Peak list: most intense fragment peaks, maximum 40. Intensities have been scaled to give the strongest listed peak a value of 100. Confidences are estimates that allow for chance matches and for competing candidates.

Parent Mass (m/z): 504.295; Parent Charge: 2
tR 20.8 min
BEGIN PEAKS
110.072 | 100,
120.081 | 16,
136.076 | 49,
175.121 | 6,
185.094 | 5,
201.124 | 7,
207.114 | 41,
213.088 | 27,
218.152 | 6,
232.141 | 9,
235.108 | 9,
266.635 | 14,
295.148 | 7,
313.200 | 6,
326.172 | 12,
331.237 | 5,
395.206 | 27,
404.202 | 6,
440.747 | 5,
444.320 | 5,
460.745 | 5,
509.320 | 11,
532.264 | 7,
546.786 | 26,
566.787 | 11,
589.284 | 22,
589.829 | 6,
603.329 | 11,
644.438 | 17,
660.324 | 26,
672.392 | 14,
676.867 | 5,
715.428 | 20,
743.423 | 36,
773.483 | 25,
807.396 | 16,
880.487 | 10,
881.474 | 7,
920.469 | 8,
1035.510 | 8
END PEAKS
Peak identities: immonium Y = 136.08 | y2-NH3 = 201.12 | a2 = 207.11 | y2 = 218.15 | b2 = 235.11 | y3 = 331.24 | y4 = 444.32 | y6 = 644.44 | y7 = 773.48
Leading candidate: AYETVLLAK
Estimated confidence: firm
PTMs: none; Elemental formula: C47H78N10O14; Intensity explained: 25%; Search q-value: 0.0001; From protein: Ferredoxin hydrogenase (DEACI_0833, A0A8S0WWC6); Species: Acididesulfobacillus acetoxydans; Neutral mass: 1006.575 Da; Order taken from the database: A1-Y2, T4-V5, A8-K9
Another precursor seems to contribute: GRVPVYAHPDLFAGHYGR (4+), giving y1 = 175.12 | y2 = 232.14 | b3 = 313.20 | y3 = 395.21 | b5 = 509.32 | y4 = 532.26 | y5 = 589.28 | y6 = 660.32 | b6 = 672.39 | b7 = 743.42 | y7 = 807.40 | b8 = 880.49 | y9 = 1035.51

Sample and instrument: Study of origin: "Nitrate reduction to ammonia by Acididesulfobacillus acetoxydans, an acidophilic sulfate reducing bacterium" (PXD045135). The sample was obtained from Acididesulfobacillus acetoxydans. Conditions of this sample: strain: DSM 29876; material: cells; medium: anoxic basal medium with glycerol and yeast extract; time: mid-exponential phase; treatment: nitrate as electron acceptor (20 mM nitrate). Proteolysis was carried out with trypsin. The measurements used Orbitrap Exploris 480 as the mass spectrometer and HCD for fragmentation.